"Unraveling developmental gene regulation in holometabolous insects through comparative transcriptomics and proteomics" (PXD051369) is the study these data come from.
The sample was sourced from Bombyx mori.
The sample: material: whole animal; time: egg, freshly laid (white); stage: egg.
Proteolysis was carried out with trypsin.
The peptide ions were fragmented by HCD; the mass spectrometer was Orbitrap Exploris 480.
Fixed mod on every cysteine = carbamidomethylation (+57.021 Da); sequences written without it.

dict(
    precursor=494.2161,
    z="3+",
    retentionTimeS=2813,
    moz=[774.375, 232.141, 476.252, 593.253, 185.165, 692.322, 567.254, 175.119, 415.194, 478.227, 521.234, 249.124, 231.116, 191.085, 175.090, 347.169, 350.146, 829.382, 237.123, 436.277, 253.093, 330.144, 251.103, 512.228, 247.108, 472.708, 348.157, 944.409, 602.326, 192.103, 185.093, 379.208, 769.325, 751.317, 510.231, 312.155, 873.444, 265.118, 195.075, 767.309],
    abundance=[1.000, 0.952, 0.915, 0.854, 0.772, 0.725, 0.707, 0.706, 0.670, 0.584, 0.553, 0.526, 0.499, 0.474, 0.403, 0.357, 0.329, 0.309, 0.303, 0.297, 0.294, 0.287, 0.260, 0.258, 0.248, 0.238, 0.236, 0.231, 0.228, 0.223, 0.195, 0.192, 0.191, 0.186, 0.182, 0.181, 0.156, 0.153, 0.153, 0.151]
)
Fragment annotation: 175.12 y1 | 249.12 a2 | 350.15 PDH internal | 415.19 y7^2 | 472.71 y8^2 | 478.23 y4 | 512.23 y9-H2O^2 | 521.23 y9^2 | 593.25 y5 | 692.32 y6 | 829.38 y7 | 944.41 y8
Potential peptides:
  EFYPDHVDSSER - 0.99
PTMs: none
Molecular formula: C64H89N17O24
Calculated mass: 1479.6266 Da
Precursor error: -0.1 ppm
Cleavages seen: 7 of 11
Protein's organism: Bombyx mori
Order taken from the database: E1-Y3, S9-E11